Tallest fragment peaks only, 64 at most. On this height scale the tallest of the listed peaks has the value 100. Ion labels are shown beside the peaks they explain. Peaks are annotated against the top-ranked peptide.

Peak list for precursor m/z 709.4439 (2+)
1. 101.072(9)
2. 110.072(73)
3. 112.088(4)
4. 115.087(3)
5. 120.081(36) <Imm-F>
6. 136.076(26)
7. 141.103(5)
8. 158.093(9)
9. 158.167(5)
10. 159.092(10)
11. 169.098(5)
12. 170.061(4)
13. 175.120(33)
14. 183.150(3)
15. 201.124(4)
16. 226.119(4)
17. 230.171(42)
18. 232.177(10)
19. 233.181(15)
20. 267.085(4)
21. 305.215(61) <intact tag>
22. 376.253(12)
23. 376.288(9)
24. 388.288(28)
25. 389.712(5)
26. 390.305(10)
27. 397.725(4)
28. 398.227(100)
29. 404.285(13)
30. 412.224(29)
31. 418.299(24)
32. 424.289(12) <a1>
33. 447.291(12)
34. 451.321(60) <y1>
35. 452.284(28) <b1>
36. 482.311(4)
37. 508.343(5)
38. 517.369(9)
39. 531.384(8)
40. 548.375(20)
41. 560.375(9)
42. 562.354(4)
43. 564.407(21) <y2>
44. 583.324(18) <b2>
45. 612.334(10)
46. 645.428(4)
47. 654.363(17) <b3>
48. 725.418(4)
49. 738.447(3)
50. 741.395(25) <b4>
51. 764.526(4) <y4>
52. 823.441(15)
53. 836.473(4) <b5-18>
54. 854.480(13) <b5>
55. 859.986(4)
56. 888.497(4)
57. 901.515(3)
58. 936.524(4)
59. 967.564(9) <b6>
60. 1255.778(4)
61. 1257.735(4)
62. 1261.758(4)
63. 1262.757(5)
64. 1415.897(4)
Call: [TMTpro]-FMASILK[TMTpro]
Assignment confidence: 99%
Chemical formula: C54[13C]14H114N10[15N]4O15S; Calculated mass: 1416.8660 Da; Precursor mass error: +5.1 ppm; Intensity explained: 32%; Cleavages seen: 6 of 6; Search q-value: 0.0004; Measured neutral mass: 1416.873 Da

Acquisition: Source organism: Mus musculus. The digesting enzyme was trypsin. Precursors were fragmented using HCD; instrument: Orbitrap Exploris 480.